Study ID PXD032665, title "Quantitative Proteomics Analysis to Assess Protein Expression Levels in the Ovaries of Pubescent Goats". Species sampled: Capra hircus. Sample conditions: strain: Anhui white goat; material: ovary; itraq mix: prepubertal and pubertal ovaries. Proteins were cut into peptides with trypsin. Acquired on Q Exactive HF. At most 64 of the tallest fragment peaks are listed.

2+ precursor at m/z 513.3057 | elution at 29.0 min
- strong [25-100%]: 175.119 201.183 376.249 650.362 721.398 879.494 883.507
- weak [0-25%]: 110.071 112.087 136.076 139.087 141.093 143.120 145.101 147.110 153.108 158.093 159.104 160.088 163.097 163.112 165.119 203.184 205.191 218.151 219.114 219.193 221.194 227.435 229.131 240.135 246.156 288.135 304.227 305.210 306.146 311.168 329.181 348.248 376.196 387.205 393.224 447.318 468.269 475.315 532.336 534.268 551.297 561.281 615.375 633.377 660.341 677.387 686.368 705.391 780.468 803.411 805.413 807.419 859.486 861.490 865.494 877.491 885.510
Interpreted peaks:
175.119 → y1
246.156 → y2
393.224 → y3
551.297 → y5
650.362 → y6
376.249 → b1
475.315 → b2
532.336 → b3
633.377 → b4
780.468 → b5
158.093 → y1-NH3
229.131 → y2-NH3
376.196 → y3-NH3
534.268 → y5-NH3
615.375 → b4-H2O
348.248 → a1
447.318 → a2
288.135 → int. GTF-H2O
306.146 → int. GTF
112.087 → imm R-NH3
305.210 → intact tag
Candidates, best first:
* [iTRAQ8plex]-AVGTFAR: 0.99
Modified residues: an iTRAQ 8-plex tag on the N-terminus
Error: -0.4 ppm
Order not shown by the fragments: none